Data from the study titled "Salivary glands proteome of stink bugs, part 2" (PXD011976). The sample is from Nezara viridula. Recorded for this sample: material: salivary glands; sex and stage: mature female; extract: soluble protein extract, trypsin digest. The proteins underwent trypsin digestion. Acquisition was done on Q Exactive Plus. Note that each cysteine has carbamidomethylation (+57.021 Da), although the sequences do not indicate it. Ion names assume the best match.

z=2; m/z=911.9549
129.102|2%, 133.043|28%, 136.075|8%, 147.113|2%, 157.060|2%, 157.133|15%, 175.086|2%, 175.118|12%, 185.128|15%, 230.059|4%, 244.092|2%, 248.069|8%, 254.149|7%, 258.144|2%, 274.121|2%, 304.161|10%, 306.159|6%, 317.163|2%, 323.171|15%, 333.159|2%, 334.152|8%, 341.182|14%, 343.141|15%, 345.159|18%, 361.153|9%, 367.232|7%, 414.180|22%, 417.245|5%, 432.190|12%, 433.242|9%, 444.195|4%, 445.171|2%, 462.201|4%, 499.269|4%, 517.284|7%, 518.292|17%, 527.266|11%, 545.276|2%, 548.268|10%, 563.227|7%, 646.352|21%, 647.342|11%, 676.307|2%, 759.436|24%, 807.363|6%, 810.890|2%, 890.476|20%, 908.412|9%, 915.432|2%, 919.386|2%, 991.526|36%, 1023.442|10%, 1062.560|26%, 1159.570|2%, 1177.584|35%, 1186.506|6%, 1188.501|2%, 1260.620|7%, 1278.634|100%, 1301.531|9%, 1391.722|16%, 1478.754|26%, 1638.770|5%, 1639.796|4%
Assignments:
- 175.118: y1+ +R
- 304.161: y2+ +E
- 417.245: y3+ +I
- 518.292: y4+ +T
- 646.352: y5+ +Q
- 759.436: y6+ +L
- 890.476: y7+ +M
- 991.526: y8+ +T
- 1062.560: y9+ +A
- 1177.584: y10+ +D
- 1278.634: y11+ +T
- 1391.722: y12+ +I
- 1478.754: y13+ +S
- 1638.770: y14+ +C
- 185.128: b2+ +AL
- 345.159: b3+ +C
- 432.190: b4+ +S
- 545.276: b5+ +I
- 1260.620: y11-H2O+
- 810.890: y14-H2O++
- 414.180: b4-H2O+
- 527.266: b5-H2O+
- 915.432: b9-H2O+
- 157.133: a2+
- 317.163: a3+
- 517.284: a5+
- 230.059: internal CS-H2O
- 248.069: internal CS
- 274.121: internal LC
- 343.141: internal LCS-H2O
- 361.153: internal LCS
- 462.201: internal CSIT
- 133.043: immonium C(cam)
Peptide matches:
  ALCSITDATMLQTIER: almost certain, 99%
Modifications: only the fixed ones | Chemical formula: C75H131N21O27S2 | Calculated monoisotopic mass: 1821.8965 Da | Intensity explained: 75% | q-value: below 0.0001
Likely co-fragmented peptide: FWNDIQDAINSQDYDTCVDSAQK/3 at m/z 911.73, with y1+ 147.113, b2+ 334.152, y4+ 433.242, y5+ 548.268, b4+ 563.227, b5+ 676.307, y7+ 807.363, y8+ 908.412, y9+ 1023.442, y10+ 1186.506, y11+ 1301.531